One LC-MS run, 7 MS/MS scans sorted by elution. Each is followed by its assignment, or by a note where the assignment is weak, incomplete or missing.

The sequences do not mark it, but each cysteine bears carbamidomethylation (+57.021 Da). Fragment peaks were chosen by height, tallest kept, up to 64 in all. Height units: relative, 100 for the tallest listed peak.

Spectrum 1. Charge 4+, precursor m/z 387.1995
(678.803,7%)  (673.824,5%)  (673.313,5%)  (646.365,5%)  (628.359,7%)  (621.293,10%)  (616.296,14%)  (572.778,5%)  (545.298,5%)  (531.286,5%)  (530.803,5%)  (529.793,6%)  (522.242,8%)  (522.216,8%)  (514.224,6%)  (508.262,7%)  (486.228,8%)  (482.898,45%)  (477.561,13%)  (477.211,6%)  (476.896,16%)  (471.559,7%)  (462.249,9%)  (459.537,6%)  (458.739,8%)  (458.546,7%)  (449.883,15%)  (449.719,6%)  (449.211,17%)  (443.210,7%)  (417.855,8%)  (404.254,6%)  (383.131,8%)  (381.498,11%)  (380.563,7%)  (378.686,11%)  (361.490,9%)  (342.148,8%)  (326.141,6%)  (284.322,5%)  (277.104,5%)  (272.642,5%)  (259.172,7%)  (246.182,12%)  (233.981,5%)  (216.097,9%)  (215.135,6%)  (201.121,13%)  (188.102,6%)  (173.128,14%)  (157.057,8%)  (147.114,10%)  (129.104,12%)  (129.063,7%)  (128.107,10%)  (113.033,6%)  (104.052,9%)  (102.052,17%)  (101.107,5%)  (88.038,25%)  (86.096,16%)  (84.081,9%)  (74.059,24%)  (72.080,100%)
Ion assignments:
- 72.08: imm. V
- 74.06: y1++
- 84.08: imm. K-NH3
- 86.10: imm. L/I
- 101.11: imm. K
- 102.05: imm. E
- 104.05: imm. M
- 147.11: y1
- 173.13: a2
- 188.10: int. TN-CO
- 201.12: b2
- 216.10: int. TN
- 259.17: y4++
- 326.14: b6-NH3++
- 404.25: y3
- 449.21: y11+++
- 482.90: y12+++
- 508.26: y8++
- 514.22: b5-NH3
- 572.78: y9++
- 616.30: y10++
- 628.36: y5-H2O
- 646.37: y5
- 673.31: y11++
Interpretation: VTNSEHMTELKEK (90%)
Modifications: none | Matched intensity: 52% | Precursor neutral mass: 1544.769 Da

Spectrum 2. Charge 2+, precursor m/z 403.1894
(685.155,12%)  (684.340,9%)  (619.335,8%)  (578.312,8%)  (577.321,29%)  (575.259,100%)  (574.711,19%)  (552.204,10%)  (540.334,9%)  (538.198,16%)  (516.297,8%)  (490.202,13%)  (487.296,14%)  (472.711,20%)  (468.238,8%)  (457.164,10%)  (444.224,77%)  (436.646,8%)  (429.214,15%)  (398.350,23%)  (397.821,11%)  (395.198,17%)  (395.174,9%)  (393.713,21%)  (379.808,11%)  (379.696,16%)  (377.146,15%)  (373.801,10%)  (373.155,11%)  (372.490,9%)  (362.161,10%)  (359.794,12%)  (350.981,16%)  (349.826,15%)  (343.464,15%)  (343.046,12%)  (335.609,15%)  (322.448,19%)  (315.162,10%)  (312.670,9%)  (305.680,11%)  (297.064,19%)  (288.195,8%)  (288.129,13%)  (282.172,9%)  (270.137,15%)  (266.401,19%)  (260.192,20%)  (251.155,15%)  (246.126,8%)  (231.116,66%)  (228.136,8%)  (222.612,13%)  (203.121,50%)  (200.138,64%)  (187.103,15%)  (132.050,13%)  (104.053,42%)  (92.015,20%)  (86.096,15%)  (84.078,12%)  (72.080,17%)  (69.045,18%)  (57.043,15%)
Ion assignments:
- 72.08: imm. V
- 104.05: imm. M
- 203.12: a2
- 222.61: y4++
- 231.12: b2
- 288.13: y5++
- 362.16: b3
- 444.22: y4
- 575.26: y5
Interpretation: MVMPGDR (40%) / other (60%)
Precursor neutral mass: 804.364 Da

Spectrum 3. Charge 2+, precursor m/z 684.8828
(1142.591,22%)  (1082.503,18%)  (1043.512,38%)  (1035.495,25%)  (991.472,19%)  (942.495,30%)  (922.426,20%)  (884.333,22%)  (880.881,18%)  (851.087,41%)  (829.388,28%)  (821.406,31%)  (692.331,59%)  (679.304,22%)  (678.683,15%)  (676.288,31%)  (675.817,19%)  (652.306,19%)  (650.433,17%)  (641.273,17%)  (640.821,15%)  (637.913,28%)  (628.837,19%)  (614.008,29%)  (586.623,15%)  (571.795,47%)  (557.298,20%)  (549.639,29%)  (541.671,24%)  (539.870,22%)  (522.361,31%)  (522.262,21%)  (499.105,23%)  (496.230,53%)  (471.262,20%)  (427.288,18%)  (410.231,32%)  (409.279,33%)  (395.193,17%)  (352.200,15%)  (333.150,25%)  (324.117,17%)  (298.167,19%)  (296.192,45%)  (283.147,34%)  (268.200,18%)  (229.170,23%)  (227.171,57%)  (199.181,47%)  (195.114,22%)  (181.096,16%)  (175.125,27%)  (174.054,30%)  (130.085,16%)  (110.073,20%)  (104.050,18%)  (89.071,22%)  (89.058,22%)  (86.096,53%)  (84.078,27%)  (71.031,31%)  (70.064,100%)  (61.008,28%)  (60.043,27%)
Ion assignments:
- 60.04: imm. S
- 70.06: imm. P
- 86.10: imm. L/I
- 110.07: imm. H
- 199.18: a2
- 227.17: b2
- 409.28: b4-H2O
- 427.29: b4
- 522.26: y9++
- 522.36: b5-H2O
- 571.80: y10++
- 692.33: y6
- 829.39: y7
- 1043.51: y9
- 1142.59: y10
Interpretation: LIVTIHPSFGER (90%)
Modifications: none | Matched intensity: 34% | Source protein: Cysteine synthase (L484_012393, W9QLN4) | Protein positions: 338-349 | Precursor neutral mass: 1367.751 Da

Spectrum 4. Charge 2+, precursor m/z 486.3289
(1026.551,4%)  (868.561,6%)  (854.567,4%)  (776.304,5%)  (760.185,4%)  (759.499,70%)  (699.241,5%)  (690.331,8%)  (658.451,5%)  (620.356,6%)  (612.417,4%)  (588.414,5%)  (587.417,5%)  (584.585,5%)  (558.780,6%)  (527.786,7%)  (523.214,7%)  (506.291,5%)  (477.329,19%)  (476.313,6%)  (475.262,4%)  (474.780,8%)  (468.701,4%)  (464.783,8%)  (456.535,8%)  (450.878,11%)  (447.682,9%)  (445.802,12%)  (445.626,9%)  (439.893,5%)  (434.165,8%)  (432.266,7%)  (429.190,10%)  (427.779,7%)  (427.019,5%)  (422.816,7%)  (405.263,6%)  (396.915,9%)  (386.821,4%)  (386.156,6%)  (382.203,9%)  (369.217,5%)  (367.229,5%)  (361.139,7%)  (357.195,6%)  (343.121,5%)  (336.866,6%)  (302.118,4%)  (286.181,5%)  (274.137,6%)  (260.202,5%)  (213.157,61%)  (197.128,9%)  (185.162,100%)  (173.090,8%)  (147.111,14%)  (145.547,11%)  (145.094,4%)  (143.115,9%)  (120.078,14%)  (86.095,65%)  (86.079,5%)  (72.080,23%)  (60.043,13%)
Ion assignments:
- 72.08: imm. V
- 86.10: imm. L/I
- 147.11: y1
- 173.09: int. TA
- 185.16: a2
- 213.16: b2
- 367.23: b4-H2O
- 477.33: parent-H2O++
- 587.42: y5
- 658.45: y6
- 759.50: y7
- 854.57: y8-H2O
Interpretation: VITALTLLK (95%)
Modifications: none | Matched intensity: 52% | Source protein: Proteasome subunit beta (L484_017699, W9SWZ3) | Protein positions: 115-123 | Precursor neutral mass: 970.643 Da

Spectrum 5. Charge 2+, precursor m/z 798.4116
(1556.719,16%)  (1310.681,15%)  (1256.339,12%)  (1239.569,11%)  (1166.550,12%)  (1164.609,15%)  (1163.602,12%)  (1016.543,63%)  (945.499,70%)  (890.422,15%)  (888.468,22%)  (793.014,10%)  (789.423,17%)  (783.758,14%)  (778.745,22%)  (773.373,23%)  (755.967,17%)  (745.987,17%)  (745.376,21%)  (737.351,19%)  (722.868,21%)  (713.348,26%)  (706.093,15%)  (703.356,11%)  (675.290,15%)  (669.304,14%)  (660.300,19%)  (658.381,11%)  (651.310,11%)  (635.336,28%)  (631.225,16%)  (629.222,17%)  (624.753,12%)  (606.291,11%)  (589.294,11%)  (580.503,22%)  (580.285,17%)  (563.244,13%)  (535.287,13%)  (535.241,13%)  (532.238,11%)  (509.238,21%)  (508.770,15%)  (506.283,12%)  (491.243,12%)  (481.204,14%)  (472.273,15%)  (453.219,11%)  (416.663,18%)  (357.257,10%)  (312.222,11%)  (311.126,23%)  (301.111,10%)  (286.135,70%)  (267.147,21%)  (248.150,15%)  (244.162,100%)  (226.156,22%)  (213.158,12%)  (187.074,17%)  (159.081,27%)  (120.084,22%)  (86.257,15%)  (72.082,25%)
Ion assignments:
- 72.08: imm. V
- 187.07: b2
- 226.16: y2-H2O
- 244.16: y2
- 286.14: b3
- 472.27: y4
- 491.24: int. VYDI
- 508.77: y10++
- 580.29: b5
- 635.34: y5
- 651.31: b6
- 888.47: y8
- 945.50: y9
- 1016.54: y10
- 1163.60: y11
- 1164.61: y11 13C
- 1239.57: b12
- 1310.68: y12
Interpretation: DAVFFAGGPVYDIPK (99%)
Modifications: none | Matched intensity: 42% | Source protein: Peroxidase (L484_013081, W9RCB0) | Protein positions: 160-174 | Precursor neutral mass: 1594.809 Da

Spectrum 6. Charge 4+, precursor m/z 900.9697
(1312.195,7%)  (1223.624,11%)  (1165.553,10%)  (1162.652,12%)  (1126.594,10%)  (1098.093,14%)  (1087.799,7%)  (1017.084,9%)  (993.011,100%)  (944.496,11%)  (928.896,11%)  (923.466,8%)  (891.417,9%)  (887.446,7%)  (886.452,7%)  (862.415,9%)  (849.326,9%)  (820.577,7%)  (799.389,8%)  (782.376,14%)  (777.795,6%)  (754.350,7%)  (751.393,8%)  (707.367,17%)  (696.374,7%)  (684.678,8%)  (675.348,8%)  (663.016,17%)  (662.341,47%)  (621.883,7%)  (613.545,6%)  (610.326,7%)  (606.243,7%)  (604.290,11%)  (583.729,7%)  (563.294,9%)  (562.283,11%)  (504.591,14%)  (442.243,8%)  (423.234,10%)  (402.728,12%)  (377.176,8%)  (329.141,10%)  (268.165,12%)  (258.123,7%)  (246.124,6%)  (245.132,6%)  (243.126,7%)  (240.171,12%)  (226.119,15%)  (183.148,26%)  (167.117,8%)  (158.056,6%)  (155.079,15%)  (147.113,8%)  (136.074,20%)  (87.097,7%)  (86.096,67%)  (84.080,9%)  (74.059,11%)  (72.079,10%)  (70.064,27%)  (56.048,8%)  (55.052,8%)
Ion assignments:
- 70.06: imm. P
- 72.08: imm. V
- 74.06: y1++
- 84.08: imm. K-NH3
- 86.10: imm. L/I
- 136.07: imm. Y
- 147.11: y1
- 226.12: int. PQ
- 245.13: int. LM
- 268.17: int. GPI
- 329.14: b3
- 562.28: y4
- 662.34: y17+++
- 696.37: y11++
- 751.39: y20+++
- 799.39: b7-NH3
- 887.45: y7-H2O
- 944.50: y16++
- 993.01: y17++
- 1098.09: y19++
- 1126.59: y20++
- 1165.55: b10
Interpretation: VNDLFLNYADLAGPIPPQVGDLPYLETLMFHK (90%)
Modifications: none | Matched intensity: 52% | Source protein: Polygalacturonase inhibitor (L484_028061, W9SWB8) | Protein positions: 72-103 | Precursor neutral mass: 3599.850 Da

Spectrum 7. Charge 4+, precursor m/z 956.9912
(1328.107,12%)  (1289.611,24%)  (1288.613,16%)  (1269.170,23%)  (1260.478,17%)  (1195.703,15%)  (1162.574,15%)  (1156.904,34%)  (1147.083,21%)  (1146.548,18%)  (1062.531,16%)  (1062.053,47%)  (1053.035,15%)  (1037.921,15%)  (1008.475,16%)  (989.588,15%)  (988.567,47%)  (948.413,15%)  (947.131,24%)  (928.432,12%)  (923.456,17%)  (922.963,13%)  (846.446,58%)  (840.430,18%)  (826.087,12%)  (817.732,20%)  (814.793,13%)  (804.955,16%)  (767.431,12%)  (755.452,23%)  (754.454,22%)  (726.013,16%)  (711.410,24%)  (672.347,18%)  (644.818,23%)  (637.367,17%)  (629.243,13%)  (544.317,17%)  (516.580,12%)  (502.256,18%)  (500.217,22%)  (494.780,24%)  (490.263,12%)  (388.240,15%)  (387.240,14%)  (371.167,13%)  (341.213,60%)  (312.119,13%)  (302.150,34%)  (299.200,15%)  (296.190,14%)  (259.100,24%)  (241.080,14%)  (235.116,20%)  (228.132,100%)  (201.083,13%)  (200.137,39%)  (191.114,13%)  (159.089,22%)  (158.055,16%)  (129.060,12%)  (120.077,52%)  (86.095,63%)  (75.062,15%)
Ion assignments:
- 86.10: imm. L/I
- 120.08: imm. F
- 159.09: imm. W
- 200.14: a2
- 228.13: b2
- 235.12: int. PH
- 302.15: int. PFG
- 341.21: b3
- 494.78: y10++
- 500.22: int. PCLE
- 544.32: y11++
- 637.37: y12++
- 754.45: y8
- 767.43: y14++
- 840.43: b7
- 846.45: y23+++
- 988.57: y10
- 1053.04: y19-H2O++
- 1062.05: y19++
- 1147.08: y21++
- 1269.17: y23++
- 1288.61: b11
- 1289.61: b11 13C
Interpretation: NILPCLEEAFTPFGISDWNSLFWVPHPGGAAILR (90%)
Modifications: only the fixed ones | Matched intensity: 54% | Precursor neutral mass: 3823.936 Da

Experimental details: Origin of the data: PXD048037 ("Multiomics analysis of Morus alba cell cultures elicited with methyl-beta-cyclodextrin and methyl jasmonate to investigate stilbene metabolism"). Sample from Morus alba. Sample conditions: material: suspension culture cells; extract: total protein, phenol extraction, tryptic digest; time: 72 h. Proteins were cut into peptides with trypsin. Instrument: 6550 iFunnel Q-TOF LC/MS (fragmentation by CID).